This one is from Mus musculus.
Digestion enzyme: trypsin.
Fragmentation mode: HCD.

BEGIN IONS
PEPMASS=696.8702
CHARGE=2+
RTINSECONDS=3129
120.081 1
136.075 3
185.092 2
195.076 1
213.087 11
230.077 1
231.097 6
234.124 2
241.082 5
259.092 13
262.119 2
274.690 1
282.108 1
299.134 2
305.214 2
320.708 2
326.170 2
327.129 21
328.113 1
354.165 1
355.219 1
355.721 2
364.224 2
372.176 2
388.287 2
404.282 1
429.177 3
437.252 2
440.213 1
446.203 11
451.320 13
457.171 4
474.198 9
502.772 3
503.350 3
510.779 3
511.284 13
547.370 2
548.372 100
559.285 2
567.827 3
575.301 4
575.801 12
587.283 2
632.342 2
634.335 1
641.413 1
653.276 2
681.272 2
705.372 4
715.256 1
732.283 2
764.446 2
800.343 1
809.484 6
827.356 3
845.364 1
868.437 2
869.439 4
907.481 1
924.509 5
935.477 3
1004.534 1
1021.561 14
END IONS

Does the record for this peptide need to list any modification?
Yes; a TMTpro tag on K9.

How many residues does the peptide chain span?
Residues: 9.

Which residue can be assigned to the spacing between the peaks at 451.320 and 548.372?
The distance between the peaks is 97.052, which fits the residue mass of proline (P), 97.053.

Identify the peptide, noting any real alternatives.
EELPDNFPK(tmtpro)
Certainty: 0.99
Could also be: none found

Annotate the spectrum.
immonium F = 120.081 | internal PD-CO = 185.092 | internal PD = 213.087 | internal DN = 230.077 | a2 = 231.097 | internal NF-CO = 234.124 | b2-H2O = 241.082 | b2 = 259.092 | internal NF = 262.119 | tag ion = 305.214 | internal LPD = 326.170 | internal PDN = 327.129 | b3-H2O = 354.165 | b3 = 372.176 | internal LPDN = 440.213 | y1 = 451.320 | internal PDNF = 474.198 | y6-NH3²⁺ = 502.772 | y6²⁺ = 511.284 | y2 = 548.372 | y7²⁺ = 567.827 | y8²⁺ = 632.342 | b6-NH3 = 681.272 | y4 = 809.484 | b7-H2O = 827.356 | b7 = 845.364 | y5-NH3 = 907.481 | y5 = 924.509 | y6-NH3 = 1004.534 | y6 = 1021.561

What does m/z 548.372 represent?
The identity of the m/z 548.372 peak is y2: the last 2 residues (PK), charge 1+.